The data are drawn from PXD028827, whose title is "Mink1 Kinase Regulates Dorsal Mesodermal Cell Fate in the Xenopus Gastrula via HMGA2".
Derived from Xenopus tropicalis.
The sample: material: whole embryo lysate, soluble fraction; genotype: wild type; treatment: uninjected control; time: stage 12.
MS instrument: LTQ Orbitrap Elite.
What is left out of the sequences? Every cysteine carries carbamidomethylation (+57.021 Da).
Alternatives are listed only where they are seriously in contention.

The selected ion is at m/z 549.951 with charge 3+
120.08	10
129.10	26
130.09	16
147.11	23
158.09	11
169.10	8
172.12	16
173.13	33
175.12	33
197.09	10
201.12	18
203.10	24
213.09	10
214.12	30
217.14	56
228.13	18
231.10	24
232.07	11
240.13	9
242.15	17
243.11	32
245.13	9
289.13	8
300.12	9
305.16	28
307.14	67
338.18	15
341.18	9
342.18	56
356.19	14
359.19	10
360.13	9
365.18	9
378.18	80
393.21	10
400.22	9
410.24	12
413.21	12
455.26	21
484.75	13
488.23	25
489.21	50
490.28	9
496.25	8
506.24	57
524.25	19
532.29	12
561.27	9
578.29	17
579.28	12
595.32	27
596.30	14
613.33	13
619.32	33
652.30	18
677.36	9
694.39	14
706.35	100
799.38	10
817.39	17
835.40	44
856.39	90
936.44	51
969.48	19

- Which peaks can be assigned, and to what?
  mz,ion
147.11,y(1) +K
307.14,y(2) +C
378.18,y(3) +A
506.24,y(4) +Q
619.32,y(5) +L
706.35,y(6) +S
835.40,y(7) +E
936.44,y(8) +T
214.12,b(2) +VN
342.18,b(3) +Q
455.26,b(4) +I
613.33,b(6) +GT
129.10,y(1)-H2O
130.09,y(1)-NH3
289.13,y(2)-H2O
488.23,y(4)-H2O
489.21,y(4)-NH3
817.39,y(7)-H2O
197.09,b(2)-NH3
595.32,b(6)-H2O
596.30,b(6)-NH3
694.39,b(7)-H2O
173.13,internal-TV-CO
201.12,internal-TV
203.10,internal-TE-CO
213.09,internal-TE-H2O
231.10,internal-TE
232.07,internal-AC
242.15,internal-QI
243.11,internal-NQ
356.19,internal-NQI
359.19,internal-GTVT
360.13,internal-QAC
400.22,internal-QIGT
413.21,internal-NQIG

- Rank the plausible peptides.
  1. VNQIGTVTESLQACK	near certain

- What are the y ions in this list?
  y1, y2, y3, y4, y5, y6, y7 and y8.